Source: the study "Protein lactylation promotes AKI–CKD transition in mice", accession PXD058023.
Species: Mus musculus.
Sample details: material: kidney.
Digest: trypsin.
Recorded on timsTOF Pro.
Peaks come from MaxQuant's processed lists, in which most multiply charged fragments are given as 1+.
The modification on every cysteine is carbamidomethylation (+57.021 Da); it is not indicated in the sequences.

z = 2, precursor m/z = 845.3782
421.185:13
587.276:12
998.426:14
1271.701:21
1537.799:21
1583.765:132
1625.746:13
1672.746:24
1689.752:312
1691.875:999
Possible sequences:
#1 TM(ox)TQK(hib)DVEDMFSR (35%)
Precursor neutral mass: 1688.742 Da
Ion assignments:
998.426,y8
1689.752,parent